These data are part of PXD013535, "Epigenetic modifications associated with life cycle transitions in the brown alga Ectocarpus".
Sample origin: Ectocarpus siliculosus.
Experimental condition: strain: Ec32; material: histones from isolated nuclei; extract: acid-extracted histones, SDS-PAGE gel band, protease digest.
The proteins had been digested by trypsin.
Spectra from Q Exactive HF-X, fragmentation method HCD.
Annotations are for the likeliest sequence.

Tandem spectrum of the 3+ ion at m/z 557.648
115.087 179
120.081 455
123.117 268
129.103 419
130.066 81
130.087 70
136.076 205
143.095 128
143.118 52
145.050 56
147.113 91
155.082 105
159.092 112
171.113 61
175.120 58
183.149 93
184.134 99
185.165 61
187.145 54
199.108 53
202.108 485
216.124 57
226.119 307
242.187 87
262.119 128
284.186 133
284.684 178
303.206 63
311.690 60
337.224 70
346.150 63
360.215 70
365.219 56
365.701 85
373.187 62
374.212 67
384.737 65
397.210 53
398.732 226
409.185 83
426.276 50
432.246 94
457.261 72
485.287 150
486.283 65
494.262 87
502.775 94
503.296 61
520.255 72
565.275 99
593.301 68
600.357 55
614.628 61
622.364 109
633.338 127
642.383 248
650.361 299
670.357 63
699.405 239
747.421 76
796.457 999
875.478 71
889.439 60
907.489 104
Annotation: [(796.457, "y8"), (120.081, "F immonium"), (129.103, "y1-H2O"), (226.119, "internal PQ"), (650.361, "b5"), (642.383, "y6"), (699.405, "y7"), (398.732, "y8^2"), (485.287, "b4-H2O"), (262.119, "internal FN"), (633.338, "b5-NH3"), (155.082, "internal PG"), (907.489, "y9-NH3"), (502.775, "y10-NH3^2"), (432.246, "y4"), (147.113, "y1"), (242.187, "b2"), (494.262, "internal PGPIE"), (365.701, "b6-NH3^2"), (409.185, "internal FNF"), (747.421, "b6"), (875.478, "b7"), (130.087, "y1-NH3"), (374.212, "b6^2"), (303.206, "y3"), (373.187, "internal FPQ"), (503.296, "b4"), (365.219, "internal PGPI"), (397.210, "internal GPIE")]
Potential peptides:
* LKFNFPQPGPIEGVK (confidence 99%)
Theoretical neutral mass: 1669.9192 Da
Matched intensity: 59%
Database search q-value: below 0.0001
Protein: Elongation factor 3 (Esi_0003_0273, D7FW62)
Neutral mass: 1669.922 Da
Order not fixed by the main ion series: L1-K2, F3-N4, P10-I11, G13-V14